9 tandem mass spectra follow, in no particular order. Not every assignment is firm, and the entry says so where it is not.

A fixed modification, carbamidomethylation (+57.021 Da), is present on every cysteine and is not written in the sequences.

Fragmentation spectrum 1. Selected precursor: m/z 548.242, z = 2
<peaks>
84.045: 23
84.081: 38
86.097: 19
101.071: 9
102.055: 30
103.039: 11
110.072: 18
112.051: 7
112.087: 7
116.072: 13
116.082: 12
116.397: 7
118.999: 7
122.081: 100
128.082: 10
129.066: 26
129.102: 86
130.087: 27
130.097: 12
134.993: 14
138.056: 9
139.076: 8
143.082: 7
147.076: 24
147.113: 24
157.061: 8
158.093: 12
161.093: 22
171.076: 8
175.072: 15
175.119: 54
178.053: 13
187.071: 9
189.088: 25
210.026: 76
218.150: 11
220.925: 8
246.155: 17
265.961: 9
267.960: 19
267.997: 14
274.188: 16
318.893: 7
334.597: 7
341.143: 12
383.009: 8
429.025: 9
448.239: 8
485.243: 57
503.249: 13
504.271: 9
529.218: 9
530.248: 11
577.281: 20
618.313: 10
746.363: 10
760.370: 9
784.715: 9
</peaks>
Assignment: unassigned

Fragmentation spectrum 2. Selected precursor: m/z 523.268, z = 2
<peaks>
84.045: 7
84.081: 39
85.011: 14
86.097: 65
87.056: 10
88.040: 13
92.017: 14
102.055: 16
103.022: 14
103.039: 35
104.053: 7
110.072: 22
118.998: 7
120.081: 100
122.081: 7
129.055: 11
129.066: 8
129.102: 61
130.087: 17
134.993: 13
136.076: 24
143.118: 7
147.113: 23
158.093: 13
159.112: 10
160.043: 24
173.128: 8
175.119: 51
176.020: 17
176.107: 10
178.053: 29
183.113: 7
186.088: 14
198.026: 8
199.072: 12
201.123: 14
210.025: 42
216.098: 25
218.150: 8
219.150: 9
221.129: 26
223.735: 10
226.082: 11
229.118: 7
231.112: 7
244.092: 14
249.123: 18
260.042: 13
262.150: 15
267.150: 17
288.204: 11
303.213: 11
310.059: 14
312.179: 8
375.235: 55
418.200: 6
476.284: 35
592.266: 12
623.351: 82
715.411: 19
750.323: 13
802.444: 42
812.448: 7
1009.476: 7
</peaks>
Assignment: NESGEQLIR (toss-up, 60%); else another sequence or form (toss-up, 40%)
Peak assignments:
84.045 immonium E-H2O
86.097 immonium L/I
87.056 a1
102.055 immonium E
158.093 y1-NH3
175.119 y1
216.098 a2
226.082 b2-H2O
244.092 b2
288.204 y2
715.411 y6
802.444 y7

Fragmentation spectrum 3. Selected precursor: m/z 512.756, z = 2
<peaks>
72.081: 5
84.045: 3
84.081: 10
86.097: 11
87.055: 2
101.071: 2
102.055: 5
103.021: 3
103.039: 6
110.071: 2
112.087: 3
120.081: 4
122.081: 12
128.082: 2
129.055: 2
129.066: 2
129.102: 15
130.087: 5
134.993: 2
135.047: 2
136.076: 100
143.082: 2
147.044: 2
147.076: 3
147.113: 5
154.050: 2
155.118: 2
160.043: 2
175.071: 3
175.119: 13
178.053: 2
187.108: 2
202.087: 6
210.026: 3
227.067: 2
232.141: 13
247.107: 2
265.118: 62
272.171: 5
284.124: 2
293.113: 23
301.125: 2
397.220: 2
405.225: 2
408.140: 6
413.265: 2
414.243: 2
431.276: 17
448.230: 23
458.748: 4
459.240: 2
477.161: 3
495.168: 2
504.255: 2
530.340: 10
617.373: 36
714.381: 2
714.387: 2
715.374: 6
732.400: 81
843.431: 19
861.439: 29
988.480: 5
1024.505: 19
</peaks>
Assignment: unassigned

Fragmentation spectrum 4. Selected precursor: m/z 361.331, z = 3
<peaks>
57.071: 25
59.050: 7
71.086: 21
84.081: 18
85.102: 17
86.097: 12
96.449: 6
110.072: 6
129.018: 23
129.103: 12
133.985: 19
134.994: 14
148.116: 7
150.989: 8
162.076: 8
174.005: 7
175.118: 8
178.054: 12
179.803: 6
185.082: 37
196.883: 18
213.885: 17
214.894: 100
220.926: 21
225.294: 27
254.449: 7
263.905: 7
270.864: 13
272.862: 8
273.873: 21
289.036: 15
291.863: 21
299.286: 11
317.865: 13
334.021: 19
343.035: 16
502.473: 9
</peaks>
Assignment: none found

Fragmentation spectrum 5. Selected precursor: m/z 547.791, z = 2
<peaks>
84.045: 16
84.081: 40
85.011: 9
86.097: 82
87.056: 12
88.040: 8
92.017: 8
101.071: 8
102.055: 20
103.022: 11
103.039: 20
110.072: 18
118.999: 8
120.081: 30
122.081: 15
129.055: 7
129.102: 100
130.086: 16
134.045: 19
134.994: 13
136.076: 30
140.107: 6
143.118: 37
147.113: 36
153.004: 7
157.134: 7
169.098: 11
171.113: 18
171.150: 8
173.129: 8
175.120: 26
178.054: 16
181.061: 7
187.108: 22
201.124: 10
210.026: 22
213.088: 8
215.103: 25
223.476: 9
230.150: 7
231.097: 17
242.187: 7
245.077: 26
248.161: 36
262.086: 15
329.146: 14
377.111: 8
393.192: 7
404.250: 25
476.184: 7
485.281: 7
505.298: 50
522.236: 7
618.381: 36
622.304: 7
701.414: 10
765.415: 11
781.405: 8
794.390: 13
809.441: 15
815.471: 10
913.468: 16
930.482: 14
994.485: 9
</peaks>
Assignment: no confident match

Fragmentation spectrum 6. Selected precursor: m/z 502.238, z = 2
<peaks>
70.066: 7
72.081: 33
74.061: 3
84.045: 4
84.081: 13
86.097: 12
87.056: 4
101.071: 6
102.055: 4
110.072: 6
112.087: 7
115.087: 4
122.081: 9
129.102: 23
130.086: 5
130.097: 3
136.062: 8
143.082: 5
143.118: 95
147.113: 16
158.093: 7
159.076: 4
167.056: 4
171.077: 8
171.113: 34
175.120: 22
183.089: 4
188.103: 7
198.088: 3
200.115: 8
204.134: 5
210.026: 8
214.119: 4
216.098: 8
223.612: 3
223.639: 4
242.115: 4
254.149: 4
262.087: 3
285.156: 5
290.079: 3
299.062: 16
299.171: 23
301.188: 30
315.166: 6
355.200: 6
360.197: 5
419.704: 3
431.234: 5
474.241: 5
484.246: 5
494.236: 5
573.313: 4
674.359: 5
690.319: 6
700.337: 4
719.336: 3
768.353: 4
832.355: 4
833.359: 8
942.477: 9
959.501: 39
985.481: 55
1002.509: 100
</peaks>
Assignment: no confident match

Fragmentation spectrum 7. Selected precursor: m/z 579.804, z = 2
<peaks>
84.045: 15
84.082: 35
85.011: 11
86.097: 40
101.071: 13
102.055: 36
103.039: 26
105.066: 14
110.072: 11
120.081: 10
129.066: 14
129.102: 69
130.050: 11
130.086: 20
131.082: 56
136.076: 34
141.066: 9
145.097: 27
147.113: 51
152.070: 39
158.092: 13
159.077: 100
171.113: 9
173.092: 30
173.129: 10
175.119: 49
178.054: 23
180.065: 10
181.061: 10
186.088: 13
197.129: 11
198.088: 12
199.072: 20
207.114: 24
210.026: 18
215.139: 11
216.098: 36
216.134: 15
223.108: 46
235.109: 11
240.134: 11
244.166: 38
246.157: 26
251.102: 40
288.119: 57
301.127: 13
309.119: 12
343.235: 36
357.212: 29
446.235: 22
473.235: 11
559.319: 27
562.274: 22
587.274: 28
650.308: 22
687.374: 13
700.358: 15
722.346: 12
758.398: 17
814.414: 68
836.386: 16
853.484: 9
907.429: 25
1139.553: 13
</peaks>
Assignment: no reliable match

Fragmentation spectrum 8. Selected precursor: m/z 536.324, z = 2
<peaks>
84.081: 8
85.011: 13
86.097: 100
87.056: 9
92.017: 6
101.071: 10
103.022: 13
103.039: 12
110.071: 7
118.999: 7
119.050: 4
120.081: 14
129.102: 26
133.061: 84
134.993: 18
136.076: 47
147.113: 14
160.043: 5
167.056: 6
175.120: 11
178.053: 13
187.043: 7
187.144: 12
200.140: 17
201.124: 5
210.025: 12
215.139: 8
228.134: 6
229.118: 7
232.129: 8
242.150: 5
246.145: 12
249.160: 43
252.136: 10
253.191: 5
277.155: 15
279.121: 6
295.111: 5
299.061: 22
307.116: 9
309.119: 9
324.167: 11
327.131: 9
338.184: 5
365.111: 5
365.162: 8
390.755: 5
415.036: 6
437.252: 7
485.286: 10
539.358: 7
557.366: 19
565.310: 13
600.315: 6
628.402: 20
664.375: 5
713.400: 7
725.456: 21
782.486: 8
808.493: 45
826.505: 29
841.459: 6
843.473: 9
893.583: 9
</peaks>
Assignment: unidentified

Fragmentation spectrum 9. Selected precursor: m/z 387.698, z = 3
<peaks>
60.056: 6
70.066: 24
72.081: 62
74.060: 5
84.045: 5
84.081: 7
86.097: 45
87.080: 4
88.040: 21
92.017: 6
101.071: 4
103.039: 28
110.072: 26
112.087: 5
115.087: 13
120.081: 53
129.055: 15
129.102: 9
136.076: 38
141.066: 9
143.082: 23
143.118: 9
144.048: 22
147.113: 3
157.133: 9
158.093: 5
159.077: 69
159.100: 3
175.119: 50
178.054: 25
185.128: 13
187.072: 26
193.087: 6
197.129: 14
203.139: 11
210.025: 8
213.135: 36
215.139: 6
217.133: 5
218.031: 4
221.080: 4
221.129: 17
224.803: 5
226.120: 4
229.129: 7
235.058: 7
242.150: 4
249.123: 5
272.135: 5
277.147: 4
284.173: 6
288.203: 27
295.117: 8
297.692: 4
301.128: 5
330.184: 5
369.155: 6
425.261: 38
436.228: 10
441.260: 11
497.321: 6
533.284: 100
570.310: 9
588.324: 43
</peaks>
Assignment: no peptide assigned

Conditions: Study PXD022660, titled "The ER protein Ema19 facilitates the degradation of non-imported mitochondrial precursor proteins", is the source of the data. Species listed for the study: Chlamydomonas reinhardtii and Saccharomyces cerevisiae. Protein digestion was performed with trypsin. The instrument used was Q Exactive HF. Fragments with a clear isotope pattern were recalculated as singly charged ions.